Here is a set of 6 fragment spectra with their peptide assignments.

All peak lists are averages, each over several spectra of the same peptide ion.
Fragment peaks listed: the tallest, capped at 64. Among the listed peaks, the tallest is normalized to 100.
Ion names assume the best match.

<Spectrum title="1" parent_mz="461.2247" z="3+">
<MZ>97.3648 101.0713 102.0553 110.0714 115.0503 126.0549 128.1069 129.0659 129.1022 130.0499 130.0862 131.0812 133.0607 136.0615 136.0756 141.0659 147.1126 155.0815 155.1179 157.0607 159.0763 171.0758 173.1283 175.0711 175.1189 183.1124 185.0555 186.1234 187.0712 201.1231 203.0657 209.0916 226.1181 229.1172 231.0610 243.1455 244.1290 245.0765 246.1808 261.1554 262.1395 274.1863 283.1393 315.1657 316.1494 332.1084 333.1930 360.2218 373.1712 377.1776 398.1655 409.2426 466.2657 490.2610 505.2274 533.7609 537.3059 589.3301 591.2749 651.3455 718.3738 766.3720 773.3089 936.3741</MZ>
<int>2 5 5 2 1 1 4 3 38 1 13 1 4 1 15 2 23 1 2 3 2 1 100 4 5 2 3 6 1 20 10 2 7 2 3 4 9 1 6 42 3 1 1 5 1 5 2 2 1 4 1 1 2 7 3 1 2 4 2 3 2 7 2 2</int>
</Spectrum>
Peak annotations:
101.0713 internal-AG-CO
129.0659 internal-AG
129.1022 y1-H2O
130.0862 y1-NH3
136.0756 imm(Y)
147.1126 y1
173.1283 a2
183.1124 b2-H2O
186.1234 internal-GK
201.1231 b2
203.0657 internal-DD-CO
229.1172 internal-LD
231.0610 internal-DD
244.1290 internal-KD
246.1808 y2
316.1494 b3
409.2426 y3
466.2657 y4
533.7609 y10 2+
537.3059 y5
591.2749 y11 2+
651.3455 y6
766.3720 y7
Candidate: SLDDGKDNAGYVK (confidence 99%)
Calculated mass: 1380.6521 Da
Intensity explained: 65%

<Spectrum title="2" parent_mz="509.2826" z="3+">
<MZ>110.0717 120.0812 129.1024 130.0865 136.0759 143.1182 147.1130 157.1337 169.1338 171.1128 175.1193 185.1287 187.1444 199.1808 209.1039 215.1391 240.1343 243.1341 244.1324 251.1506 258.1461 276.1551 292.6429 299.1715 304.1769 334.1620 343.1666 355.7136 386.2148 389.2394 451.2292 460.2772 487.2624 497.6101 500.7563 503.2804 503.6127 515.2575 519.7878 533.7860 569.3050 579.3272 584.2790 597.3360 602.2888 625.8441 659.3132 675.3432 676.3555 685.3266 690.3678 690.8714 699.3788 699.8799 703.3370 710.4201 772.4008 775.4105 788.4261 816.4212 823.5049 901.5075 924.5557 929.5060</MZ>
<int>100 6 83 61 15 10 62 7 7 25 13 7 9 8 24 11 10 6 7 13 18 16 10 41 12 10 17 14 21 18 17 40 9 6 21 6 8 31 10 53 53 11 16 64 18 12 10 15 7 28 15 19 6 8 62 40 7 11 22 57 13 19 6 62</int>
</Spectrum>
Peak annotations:
110.0717 imm(H)
129.1024 y1-H2O
130.0865 y1-NH3
147.1130 y1
157.1337 internal-AI-CO
185.1287 internal-AI
187.1444 internal-TL-CO
209.1039 internal-HA
215.1391 internal-TL
243.1341 internal-IE
251.1506 internal-LH
258.1461 y2-H2O
276.1551 y2
292.6429 b5-H2O 2+
299.1715 y5 2+
343.1666 b6-H2O 2+
355.7136 y6 2+
386.2148 b3
389.2394 y3
451.2292 internal-HAIE
460.2772 y4
487.2624 a4
503.2804 precursor-H2O 3+
503.6127 precursor-NH3 3+
515.2575 b4
533.7860 b9 2+
569.3050 b10 2+
579.3272 y5-H2O
584.2790 b5-H2O
597.3360 y5
602.2888 b5
625.8441 b11 2+
675.3432 a6
676.3555 a6 M+1
685.3266 b6-H2O
690.3678 b12 2+
690.8714 b12 2+ M+1
703.3370 b6
710.4201 y6
788.4261 a7
816.4212 b7
823.5049 y7
901.5075 a8
924.5557 y8
929.5060 b8
Candidate: RTQESTLLHAIEK (confidence 99%)
Calculated mass: 1524.8260 Da
Intensity explained: 86%

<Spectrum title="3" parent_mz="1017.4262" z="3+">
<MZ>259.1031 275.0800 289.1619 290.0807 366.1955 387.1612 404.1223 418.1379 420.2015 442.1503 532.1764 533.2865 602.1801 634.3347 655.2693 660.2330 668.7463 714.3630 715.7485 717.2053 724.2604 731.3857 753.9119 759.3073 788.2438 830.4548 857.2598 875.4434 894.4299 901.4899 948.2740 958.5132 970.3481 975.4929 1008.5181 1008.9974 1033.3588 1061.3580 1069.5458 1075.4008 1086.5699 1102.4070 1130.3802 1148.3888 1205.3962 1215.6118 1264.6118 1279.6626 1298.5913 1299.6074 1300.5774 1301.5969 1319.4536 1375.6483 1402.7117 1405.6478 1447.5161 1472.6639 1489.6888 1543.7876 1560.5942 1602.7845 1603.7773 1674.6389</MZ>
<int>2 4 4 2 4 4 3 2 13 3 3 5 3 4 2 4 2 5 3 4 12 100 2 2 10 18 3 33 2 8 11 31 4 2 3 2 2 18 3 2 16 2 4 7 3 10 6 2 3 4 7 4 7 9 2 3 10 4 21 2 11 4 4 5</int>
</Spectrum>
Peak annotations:
259.1031 internal-SGN
289.1619 y2
290.0807 internal-C[+57.0215]E
366.1955 y6 2+
387.1612 internal-SGNQ
418.1379 internal-C[+57.0215]EQ
420.2015 y3
442.1503 b4
533.2865 y4
602.1801 b5
634.3347 y5
660.2330 b12 2+
714.3630 y6-NH3
715.7485 b13-NH3 2+
717.2053 b6
724.2604 b13 2+
731.3857 y6
788.2438 b7
830.4548 y7
901.4899 y8
948.2740 b8
958.5132 y9
1033.3588 a9
1061.3580 b9
1069.5458 y10-NH3
1075.4008 b19 2+
1086.5699 y10
1102.4070 b20-NH3 2+
1130.3802 b10-H2O
1148.3888 b10
1215.6118 y11
1319.4536 b12
1375.6483 y12
1447.5161 b13
1472.6639 y13-H2O
1560.5942 b14
Candidate: SC[+57.0215]GHC[+57.0215]DAC[+57.0215]ISGNQIN[+0.9840]C[+57.0215]EQGAVPTIMNR (confidence 99%)
Calculated mass: 3049.2569 Da
Intensity explained: 73%

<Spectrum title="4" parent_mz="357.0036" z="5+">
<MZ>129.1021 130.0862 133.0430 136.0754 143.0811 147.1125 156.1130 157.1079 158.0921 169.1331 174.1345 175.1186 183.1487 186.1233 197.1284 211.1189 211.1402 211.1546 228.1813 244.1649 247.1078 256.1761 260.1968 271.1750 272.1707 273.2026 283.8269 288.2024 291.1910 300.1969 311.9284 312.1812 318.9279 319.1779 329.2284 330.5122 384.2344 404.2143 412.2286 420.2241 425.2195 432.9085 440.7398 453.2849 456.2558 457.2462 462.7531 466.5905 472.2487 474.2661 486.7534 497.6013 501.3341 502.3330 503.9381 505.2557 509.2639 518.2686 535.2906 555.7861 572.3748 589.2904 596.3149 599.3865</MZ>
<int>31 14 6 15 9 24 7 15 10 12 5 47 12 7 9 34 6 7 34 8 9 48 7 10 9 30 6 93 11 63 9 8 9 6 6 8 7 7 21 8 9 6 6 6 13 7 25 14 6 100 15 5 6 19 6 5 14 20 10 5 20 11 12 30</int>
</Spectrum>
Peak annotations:
157.1079 y1-H2O
158.0921 y1-NH3
175.1186 y1
228.1813 a2
256.1761 b2
271.1750 y2-NH3
288.2024 y2
384.2344 b3
432.9085 y11 3+
456.2558 y4-H2O
457.2462 internal-QTAR
466.5905 y12 3+
474.2661 y4
535.2906 y9 2+
589.2904 y5
596.3149 internal-PNRIN[+0.9840]
Candidate: RVQTARPNRIN[+0.9840]GEIR (confidence 90%); alternatively RVQTARPN[+0.9840]RINGEIR (confidence 5%)
The fragments leave the site open.
Calculated mass: 1779.9816 Da
Intensity explained: 41%

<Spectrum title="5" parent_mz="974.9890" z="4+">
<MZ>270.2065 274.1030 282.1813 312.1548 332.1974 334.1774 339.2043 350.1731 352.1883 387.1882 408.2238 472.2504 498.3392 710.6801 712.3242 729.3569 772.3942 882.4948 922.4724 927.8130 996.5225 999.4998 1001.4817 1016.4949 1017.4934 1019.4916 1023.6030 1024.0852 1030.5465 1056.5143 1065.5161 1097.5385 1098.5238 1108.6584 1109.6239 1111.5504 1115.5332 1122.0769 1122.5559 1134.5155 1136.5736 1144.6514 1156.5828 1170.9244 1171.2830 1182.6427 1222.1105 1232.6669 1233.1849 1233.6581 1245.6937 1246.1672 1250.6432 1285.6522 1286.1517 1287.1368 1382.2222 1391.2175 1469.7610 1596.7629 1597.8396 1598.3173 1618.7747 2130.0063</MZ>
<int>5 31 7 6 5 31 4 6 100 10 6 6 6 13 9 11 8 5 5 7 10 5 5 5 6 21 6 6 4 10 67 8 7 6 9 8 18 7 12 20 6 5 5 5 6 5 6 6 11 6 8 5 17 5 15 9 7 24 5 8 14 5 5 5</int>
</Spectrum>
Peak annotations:
274.1030 b3
282.1813 internal-PLA
312.1548 internal-PVD
339.2043 internal-PLAG
387.1882 b4
710.6801 y17 3+
729.3569 y5-H2O
927.8130 y24 3+
1001.4817 y8-H2O
1019.4916 y8
1056.5143 y17-H2O 2+
1065.5161 y17 2+
1098.5238 b11-H2O
1122.0769 y18 2+
1134.5155 y9
1170.9244 y31 3+
1222.1105 y20 2+
1250.6432 y21 2+
1286.1517 y22 2+
1382.2222 b26 2+
1391.2175 y24 2+
1618.7747 y13
2130.0063 y17
Candidate: SGELPVDN[+0.9840]FGVPLAGSLIPWIDKQLDN[+0.9840]GQSREEWK (confidence 90%)
Calculated mass: 3895.9268 Da
Intensity explained: 43%

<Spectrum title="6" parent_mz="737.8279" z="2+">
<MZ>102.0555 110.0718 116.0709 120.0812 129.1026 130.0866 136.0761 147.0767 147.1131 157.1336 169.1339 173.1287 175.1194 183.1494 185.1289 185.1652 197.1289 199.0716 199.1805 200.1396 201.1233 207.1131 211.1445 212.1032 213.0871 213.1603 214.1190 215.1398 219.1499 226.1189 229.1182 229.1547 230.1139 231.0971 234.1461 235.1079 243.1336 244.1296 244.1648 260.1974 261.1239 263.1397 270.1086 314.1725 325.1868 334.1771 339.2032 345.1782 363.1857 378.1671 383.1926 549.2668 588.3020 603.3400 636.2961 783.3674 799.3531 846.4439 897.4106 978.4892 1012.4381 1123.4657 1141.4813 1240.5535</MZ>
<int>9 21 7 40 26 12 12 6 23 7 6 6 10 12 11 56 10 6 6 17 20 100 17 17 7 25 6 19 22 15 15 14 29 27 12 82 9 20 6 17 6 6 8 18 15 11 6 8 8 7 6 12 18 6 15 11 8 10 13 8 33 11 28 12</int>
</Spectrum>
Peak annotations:
102.0555 imm(E)
120.0812 imm(F)
129.1026 y1-H2O
130.0866 y1-NH3
147.1131 y1
201.1233 internal-VE-CO
207.1131 a2
229.1182 internal-VE
234.1461 y2
235.1079 b2
334.1771 b3
345.1782 y3-H2O
363.1857 y3
549.2668 y4
636.2961 y5
783.3674 y6
897.4106 y7
1012.4381 y8
1123.4657 y9-H2O
1141.4813 y9
1240.5535 y10
Candidate: SFVEN[+0.9840]NFSWESK (confidence 95%)
Calculated mass: 1473.6412 Da
Intensity explained: 47%

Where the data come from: The sample was sourced from Escherichia coli. Fragmentation technique: HCD.